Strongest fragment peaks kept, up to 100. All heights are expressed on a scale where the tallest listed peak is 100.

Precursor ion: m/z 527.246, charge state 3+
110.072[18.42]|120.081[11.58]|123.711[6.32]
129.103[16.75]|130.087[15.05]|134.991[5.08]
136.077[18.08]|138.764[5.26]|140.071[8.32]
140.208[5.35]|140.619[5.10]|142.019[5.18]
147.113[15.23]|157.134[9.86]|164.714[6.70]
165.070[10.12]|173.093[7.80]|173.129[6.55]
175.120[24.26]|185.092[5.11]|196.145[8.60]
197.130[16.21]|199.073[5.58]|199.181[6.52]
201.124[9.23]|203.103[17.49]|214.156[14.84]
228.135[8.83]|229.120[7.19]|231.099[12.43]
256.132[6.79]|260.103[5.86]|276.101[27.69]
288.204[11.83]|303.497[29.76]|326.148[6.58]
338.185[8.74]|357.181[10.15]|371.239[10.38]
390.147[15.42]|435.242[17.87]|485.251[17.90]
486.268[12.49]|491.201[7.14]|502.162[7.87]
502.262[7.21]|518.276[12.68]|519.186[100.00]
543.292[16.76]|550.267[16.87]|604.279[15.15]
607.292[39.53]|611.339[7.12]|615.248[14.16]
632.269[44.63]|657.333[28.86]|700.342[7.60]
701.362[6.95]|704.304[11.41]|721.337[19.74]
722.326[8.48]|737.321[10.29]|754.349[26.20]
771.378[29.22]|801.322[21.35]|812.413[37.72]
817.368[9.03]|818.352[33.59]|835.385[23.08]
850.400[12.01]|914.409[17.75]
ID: M(ox)QNELLNNGDM(ox)LR 0.99
Formula: C62H106N20O24S2 | Monoisotopic mass: 1578.7130 Da | Backbone bonds with an ion: 11 of 12 | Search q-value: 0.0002 | Neutral mass: 1578.716 Da
Peak labels:
- 519.19: b4
- 632.27: b5
- 607.29: y5
- 818.35: y7-NH3
- 771.38: y7-CH4SO
- 657.33: y6-CH4SO
- 276.10: b2
- 175.12: y1
- 835.39: y7
- 721.34: y6
- 435.24: y3
- 550.27: y4
- 543.29: y5-CH4SO
- 390.15: b3
- 604.28: a5
- 615.25: b5-NH3
- 486.27: y4-CH4SO
- 288.20: y2
- 704.30: y6-NH3
- 371.24: y3-CH4SO
- 357.18: int NEL
- 817.37: y7-H2O
- 502.16: b4-NH3
- 326.15: b3-CH4SO

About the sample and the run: Sample source (organism): Drosophila melanogaster. The study examines how synthetic foldamers that mimic double-stranded DNA affect the chromatin-bound proteome, with a focus on interference with the origin recognition complex. Drosophila cells were grown with 10 µM foldamer or without foldamer for 48 h, then separated into subcellular fractions for proteomic comparison. Sample details: material: cultured cells; medium: Schneider's Drosophila medium; time: 48 h. Digestion: trypsin. Measured on Q Exactive HF (HCD).